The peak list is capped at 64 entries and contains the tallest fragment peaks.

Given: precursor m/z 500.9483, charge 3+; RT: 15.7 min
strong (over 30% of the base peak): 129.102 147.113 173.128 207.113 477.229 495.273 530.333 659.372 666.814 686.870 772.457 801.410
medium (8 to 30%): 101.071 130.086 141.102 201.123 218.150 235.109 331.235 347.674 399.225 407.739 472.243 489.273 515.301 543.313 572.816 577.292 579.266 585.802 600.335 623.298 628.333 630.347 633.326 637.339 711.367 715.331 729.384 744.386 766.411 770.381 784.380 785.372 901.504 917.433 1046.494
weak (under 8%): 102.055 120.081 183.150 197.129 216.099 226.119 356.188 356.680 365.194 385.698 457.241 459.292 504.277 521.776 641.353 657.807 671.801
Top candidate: KVEDKEIEAQLAK - 0.99
Chemical formula: C65H113N17O23
Matched intensity: 51%
Bond coverage: 12 of 12
Protein match: Methionine--tRNA ligase (metG, F0RBD4)
Position in protein: 552-564
Protein's organism: Cellulophaga lytica
Order not shown by the fragments: none
Peak annotations: 147.113 is y1+, 218.150 is y2+, 331.235 is y3+, 459.292 is y4+, 530.333 is y5+, 659.372 is y6+, 772.457 is y7+, 901.504 is y8+, 515.301 is y9++, 572.816 is y10++, 637.339 is y11++, 686.870 is y12++, 472.243 is b4+, 600.335 is b5+, 729.384 is b6+, 365.194 is b6++, 521.776 is b9++, 585.802 is b10++, 129.102 is y1-H2O+, 130.086 is y1-NH3+, 201.123 is y2-NH3+, 641.353 is y6-H2O+, 628.333 is y11-H2O++, 711.367 is b6-H2O+, 356.188 is b6-H2O++, 356.680 is b6-NH3++, 577.292 is b10-NH3++, 495.273 is precursor-NH3+++, 101.071 is immonium Q, 102.055 is immonium E
Likely also present: APSAQEFHEETVR, charge 3, m/z 500.91; its peaks: 504.277 is y4+, 633.326 is y5+, 770.381 is y6+, 1046.494 is y8+

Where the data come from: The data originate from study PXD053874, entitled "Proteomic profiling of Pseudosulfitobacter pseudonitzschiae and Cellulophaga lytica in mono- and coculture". The study's record names Cellulophaga lytica and Pseudosulfitobacter pseudonitzschiae. Proteolysis: trypsin. Peptides were fragmented with HCD and the spectra were recorded on Orbitrap Exploris 480.